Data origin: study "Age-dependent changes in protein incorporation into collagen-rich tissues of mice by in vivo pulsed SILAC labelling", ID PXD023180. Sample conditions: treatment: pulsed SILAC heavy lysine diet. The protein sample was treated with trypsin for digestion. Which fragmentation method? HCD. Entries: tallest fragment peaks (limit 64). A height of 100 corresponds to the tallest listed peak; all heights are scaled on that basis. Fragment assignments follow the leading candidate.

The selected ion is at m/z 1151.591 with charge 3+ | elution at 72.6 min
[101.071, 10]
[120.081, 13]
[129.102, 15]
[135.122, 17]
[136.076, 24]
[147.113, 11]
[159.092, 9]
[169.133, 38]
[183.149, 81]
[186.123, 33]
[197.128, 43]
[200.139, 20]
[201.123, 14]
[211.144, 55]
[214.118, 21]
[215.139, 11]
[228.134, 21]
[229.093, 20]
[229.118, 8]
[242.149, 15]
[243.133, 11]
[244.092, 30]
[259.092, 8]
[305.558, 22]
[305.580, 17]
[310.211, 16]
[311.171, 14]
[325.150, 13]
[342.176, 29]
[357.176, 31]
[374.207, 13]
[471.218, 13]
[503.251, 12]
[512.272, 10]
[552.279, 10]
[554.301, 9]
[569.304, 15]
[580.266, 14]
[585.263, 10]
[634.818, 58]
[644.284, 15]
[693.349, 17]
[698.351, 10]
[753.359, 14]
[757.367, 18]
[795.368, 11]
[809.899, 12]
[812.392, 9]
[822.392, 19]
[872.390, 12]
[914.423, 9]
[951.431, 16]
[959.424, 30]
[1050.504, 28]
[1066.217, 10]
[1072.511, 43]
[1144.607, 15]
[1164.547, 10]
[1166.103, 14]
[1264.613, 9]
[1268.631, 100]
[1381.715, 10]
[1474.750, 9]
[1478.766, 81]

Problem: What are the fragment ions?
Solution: 644.28 y5; 757.37 y6 +L; 872.39 y7 +D; 959.42 y8 +S; 1072.51 y9 +L; 1268.63 y11 +PV; 634.82 y11^2; 1381.72 y12 +I; 1478.77 y13 +P; 580.27 b5; 693.35 b6 +L; 822.39 b7 +E; 951.43 b8 +E; 1050.50 b9 +V; 1164.55 b10 +N; 753.36 b13^2 +LNN; 809.90 b14^2 +I; 135.12 y1-H2O; 310.21 internal-IPV; 342.18 internal-NLN; 357.18 internal-IQD; 471.22 internal-NIQD; 512.27 internal-PVLSD; 101.07 immonium Q

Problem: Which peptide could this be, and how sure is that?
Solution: SNDK[Label:13C(6)]ELEEVNLNNIQDIPIPVLSDLC[Carbamidomethyl]EAMK[Label:13C(6)] (probable)

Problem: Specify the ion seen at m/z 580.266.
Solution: It is b5 at m/z 580.266: the first 5 residues (SNDKE), charge 1+.

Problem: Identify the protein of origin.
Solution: Tropomodulin-4 (Tmod4, Q9JLH8), residues 192 to 221.

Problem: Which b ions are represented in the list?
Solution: b5, b6, b7, b8, b9, b10, b13 and b14.